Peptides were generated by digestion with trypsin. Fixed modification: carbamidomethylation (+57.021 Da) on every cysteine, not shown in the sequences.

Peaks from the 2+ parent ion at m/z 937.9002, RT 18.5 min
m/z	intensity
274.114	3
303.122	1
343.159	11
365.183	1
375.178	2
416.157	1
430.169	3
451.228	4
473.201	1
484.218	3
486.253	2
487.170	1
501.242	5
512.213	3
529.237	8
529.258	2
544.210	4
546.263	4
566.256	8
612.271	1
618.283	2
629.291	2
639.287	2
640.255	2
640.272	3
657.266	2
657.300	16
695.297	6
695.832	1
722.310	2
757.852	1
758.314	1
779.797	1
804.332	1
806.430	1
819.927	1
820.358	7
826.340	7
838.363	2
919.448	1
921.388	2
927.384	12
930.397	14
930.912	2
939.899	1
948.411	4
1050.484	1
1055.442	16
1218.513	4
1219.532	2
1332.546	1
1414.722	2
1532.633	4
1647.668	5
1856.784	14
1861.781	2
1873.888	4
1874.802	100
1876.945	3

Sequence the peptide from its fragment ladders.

Precursor: m/z 937.9002; charge: 2+; neutral mass: 1873.786 Da.

y fragments, read from the C-terminus, starting with one water and one proton (19.018):
y(n) 451.228: +432.210 = a stretch of undetermined residues
y(n) 566.256: +115.028 = D
y(n) 695.297: +129.041 = E
y(n) 826.340: +131.043 = M
y(n) 927.384: +101.044 = T
y(n) 1055.442: +128.058 = Q
y(n) 1218.513: +163.071 = Y
y(n) 1532.633: +314.120 = a gap consistent with Q + W
y(n) 1647.668: +115.035 = D
Interval from the last y ion to the full peptide (MH+): 227.13 = a gap consistent with A + R, or L/I + N, or Q + V

b-ion ladder, read starting at the N-terminus, from a single proton (1.007):
b(n) 343.159: +342.152 = a stretch of undetermined residues
b(n) 529.237: +186.078 = W
b(n) 657.300: +128.063 = Q
b(n) 820.358: +163.058 = Y
b(n) 948.411: +128.053 = Q

Putting the steps together: (227.13 Da)DWQYQTMED(432.210 Da). This is not a full sequence.

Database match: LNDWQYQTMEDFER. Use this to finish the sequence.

227.13 Da is LN, whose residues add up to 227.127.
432.210 Da is FER, whose residues add up to 432.212.
Whole peptide: calculated 1873.794 Da, measured 1873.786.

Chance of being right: 99%
Peak assignments:
| m/z | ion |
|---|---|
| 343.159 | b3 |
| 416.157 | NDW internal |
| 430.169 | DWQ internal |
| 451.228 | y3 |
| 501.242 | a4 |
| 512.213 | b4-NH3 |
| 529.237 | b4 |
| 544.210 | NDWQ internal |
| 566.256 | y4 |
| 639.287 | b5-H2O |
| 640.272 | b5-NH3 |
| 657.300 | b5 |
| 695.297 | y5 |
| 758.314 | y11-NH3++ |
| 820.358 | b6 |
| 826.340 | y6 |
| 927.384 | y7 |
| 930.397 | b7-H2O |
| 948.411 | b7 |
| 1055.442 | y8 |
| 1218.513 | y9 |
| 1219.532 | y9 isotope |
| 1532.633 | y11 |
| 1647.668 | y12 |
| 1874.802 | parent |